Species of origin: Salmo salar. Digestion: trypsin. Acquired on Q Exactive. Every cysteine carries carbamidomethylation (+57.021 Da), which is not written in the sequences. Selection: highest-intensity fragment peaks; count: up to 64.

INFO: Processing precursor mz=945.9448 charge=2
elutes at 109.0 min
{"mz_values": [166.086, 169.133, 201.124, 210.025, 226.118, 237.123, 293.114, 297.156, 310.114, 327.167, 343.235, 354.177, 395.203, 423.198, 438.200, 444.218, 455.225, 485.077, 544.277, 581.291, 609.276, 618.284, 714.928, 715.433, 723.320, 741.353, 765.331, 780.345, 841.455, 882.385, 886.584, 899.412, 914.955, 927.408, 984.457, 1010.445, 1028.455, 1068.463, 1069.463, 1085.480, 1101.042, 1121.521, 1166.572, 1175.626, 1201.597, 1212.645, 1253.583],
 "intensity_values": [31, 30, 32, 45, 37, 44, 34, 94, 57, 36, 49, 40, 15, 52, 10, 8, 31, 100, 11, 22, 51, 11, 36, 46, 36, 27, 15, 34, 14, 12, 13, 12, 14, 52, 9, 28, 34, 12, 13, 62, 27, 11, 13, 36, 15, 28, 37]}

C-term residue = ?
It is phenylalanine (F).

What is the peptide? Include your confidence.
  GDHLWNGFTGPAQVSSAF (99%)

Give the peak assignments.
166.086 is y1, 237.123 is y2, 310.114 is b3, 423.198 is b4, 609.276 is b5, 723.320 is b6, 780.345 is b7, 927.408 is b8, 1028.455 is b9, 1085.480 is b10, 1010.445 is b9-H2O, 618.284 is b12-H2O^2, 395.203 is a4, 899.412 is a8, 226.118 is GPA internal, 297.156 is PAQ internal, 327.167 is TGPA internal, 354.177 is GPAQ internal

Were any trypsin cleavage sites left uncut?
Count: 0.

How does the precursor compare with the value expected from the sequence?
A theoretical m/z of 945.9421 puts the error at +2.8 ppm.